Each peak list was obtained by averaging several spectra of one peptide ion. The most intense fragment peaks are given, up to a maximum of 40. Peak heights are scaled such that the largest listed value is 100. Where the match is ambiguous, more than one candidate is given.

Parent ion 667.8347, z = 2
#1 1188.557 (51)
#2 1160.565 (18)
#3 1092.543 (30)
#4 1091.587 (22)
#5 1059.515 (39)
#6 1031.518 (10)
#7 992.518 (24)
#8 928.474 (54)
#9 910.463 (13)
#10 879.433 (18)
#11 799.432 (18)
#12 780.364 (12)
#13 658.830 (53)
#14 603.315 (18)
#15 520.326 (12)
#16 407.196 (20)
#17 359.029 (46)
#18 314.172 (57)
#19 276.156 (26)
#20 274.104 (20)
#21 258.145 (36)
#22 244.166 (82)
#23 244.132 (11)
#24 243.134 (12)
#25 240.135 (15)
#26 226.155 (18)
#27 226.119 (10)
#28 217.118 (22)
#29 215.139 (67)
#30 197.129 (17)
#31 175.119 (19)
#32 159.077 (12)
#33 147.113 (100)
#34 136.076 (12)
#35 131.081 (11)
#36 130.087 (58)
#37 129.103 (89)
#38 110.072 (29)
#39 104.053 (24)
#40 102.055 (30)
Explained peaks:
m/z 102.055: a1
m/z 104.053: imm. M
m/z 129.103: y1-H2O
m/z 130.087: y1-NH3
m/z 147.113: y1
m/z 215.139: a2
m/z 243.134: b2
m/z 258.145: y2-H2O
m/z 276.156: y2
m/z 407.196: y3
m/z 603.315: y10++
m/z 658.830: prec-H2O++
m/z 799.432: b7
m/z 910.463: b8-H2O
m/z 928.474: b8
m/z 1031.518: a9
m/z 1059.515: b9
m/z 1092.543: y9
m/z 1160.565: a10
m/z 1188.557: b10
Rank 1: EISLRAEEMEK (confidence 99%)
PTMs: none
Elemental formula: C55H95N15O21S
Calculated monoisotopic mass: 1333.6548 Da
Intensity explained: 62%
Residues the ladder does not order: S3-E7

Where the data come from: Sampled organism(s): Escherichia coli. Acquired with HCD fragmentation.